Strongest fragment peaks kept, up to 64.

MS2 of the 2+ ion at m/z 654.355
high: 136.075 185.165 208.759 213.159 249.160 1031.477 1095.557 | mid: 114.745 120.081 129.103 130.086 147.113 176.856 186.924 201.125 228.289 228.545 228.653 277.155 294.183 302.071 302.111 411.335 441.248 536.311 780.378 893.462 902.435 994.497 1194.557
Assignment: LVTTLEDFEIK (99%)
Molecular formula: C60H98N12O20
Monoisotopic mass: 1306.7020 Da
Intensity explained: 45%
Source protein: Transcription-repair-coupling factor (mfd, A0A3Q8CLC8)
Position in protein: 424-434
Observed mass: 1306.695 Da
Peak annotations:
- 147.113: y(1) +K
- 536.311: y(4) +FEI
- 780.378: y(6) +ED
- 893.462: y(7) +L
- 1095.557: y(9) +TT
- 213.159: b(2) +LV
- 129.103: y(1)-H2O
- 130.086: y(1)-NH3
- 185.165: a(2)
- 201.125: int VT
- 120.081: imm. F

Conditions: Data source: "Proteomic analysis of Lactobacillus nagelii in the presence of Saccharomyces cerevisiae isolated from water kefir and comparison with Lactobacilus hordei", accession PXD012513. Experimental condition: organism: Liquorilactobacillus hordei; strain: TMW 1.1822; material: whole culture cells; treatment: none (single culture); time: 10 hour; medium: water kefir medium. Digestion of the proteins employed trypsin. Instrument = Q Exactive HF; fragmentation = HCD.